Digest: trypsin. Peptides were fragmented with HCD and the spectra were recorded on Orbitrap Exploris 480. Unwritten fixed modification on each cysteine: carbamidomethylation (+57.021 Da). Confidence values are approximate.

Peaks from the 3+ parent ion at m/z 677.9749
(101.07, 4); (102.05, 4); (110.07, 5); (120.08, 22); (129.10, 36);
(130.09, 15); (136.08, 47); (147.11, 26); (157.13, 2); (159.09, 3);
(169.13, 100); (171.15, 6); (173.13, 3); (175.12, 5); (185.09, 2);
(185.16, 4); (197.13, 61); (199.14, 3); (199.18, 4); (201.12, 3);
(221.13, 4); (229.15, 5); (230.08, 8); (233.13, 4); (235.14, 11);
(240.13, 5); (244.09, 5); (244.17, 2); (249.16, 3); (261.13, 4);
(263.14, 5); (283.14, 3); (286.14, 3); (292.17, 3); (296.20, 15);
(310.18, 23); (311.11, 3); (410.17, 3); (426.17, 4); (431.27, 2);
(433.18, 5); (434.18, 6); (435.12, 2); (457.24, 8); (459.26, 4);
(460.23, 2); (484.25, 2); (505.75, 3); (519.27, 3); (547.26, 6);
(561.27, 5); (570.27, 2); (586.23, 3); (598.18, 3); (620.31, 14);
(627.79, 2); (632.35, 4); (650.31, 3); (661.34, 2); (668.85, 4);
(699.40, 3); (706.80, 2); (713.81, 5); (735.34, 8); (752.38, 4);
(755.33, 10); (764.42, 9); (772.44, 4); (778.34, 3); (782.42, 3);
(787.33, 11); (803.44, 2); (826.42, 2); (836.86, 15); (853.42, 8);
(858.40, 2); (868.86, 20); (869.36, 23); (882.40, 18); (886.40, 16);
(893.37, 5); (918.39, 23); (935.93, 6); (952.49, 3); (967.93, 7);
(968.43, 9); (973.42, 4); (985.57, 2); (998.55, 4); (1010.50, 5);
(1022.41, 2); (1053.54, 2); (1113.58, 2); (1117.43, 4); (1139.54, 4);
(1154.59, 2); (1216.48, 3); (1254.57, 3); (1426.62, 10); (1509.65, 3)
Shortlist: {"PVVYM(ox)GDDEKFDYFYK": 0.99}
Mods: oxidation on M5
Molecular formula: C96H130N18O29S
Calculated mass: 2030.8972 Da
Precursor mass error: +2.8 ppm
Order not shown by the fragments: G6-D7
Fragment assignments: 169.13: a2; 197.13: b2; 136.08: imm. Y; 129.10: y1-H2O; 147.11: y1; 310.18: y2; 869.36: y13++ isotope; 918.39: y14++; 120.08: imm. F; 868.86: y13++; 882.40: y6; 886.40: y14-CH4SO++; 130.09: y1-NH3; 836.86: y13-CH4SO++; 296.20: b3; 620.31: y4; 787.33: y12++; 235.14: int VY-CO; 1426.62: y11; 755.33: y12-CH4SO++; 968.43: y15++ isotope; 735.34: y5; 457.24: y3; 967.93: y15++; 171.15: int VV-CO; 935.93: y15-CH4SO++; 263.14: int VY; 1010.50: y7; 561.27: y8-H2O++; 713.81: y11++; 893.37: b8; 426.17: int FDY; 102.05: imm. E; 1139.54: y8; 459.26: b4; 199.14: int VV; 311.11: int YM(ox); 410.17: int VYM(ox); 292.17: y2-H2O; 1254.57: y9; 1509.65: y12-CH4SO; 505.75: y7++; 778.34: b7; 431.27: a4; 1022.41: b9; 627.79: y9++; 570.27: y8++; 706.80: b12++; 435.12: int M(ox)GDD